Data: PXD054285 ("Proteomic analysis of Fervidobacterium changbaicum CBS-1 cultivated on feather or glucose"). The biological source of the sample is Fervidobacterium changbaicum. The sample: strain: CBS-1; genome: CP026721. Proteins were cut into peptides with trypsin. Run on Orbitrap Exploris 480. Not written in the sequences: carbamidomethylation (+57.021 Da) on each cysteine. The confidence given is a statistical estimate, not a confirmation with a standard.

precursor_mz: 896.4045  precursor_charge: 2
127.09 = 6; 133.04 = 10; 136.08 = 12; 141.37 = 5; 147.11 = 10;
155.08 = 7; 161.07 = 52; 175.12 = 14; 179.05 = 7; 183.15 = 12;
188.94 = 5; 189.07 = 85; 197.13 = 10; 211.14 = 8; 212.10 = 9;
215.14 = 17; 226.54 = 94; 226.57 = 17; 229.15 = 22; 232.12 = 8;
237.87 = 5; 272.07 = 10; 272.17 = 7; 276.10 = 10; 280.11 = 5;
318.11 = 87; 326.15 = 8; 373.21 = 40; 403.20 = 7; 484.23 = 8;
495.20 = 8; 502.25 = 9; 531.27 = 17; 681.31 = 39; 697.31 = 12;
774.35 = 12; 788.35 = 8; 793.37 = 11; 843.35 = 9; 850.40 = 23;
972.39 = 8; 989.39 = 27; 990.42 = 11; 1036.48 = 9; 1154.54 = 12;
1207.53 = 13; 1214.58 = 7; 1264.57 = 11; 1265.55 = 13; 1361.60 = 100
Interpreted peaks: 147.11 (y1) | 373.21 (y3) | 502.25 (y4) | 793.37 (y7) | 850.40 (y8) | 1036.48 (y9) | 1207.53 (y11) | 1264.57 (y12) | 1361.60 (y13) | 681.31 (y13++) | 189.07 (b2) | 318.11 (b3) | 484.23 (y4-H2O) | 161.07 (a2) | 127.09 (internal-PG-CO) | 155.08 (internal-PG) | 183.15 (internal-IP-CO) | 211.14 (internal-IP) | 326.15 (internal-PGGN) | 136.08 (imm(Y))
Putative peptide: GMEIPGGNWGGAYEPEK - 0.99
Mods: none
Monoisotopic mass: 1790.7934 Da
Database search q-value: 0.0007
From protein: ABC transporter substrate-binding protein (CBS1_04840, A0ABX5QRL8)
Residues: 116-132
Taxon: Fervidobacterium changbaicum
Neutral mass: 1790.794 Da
Order not fixed by the main ion series: G1-M2, G7-N8, G11-Y13, P15-E16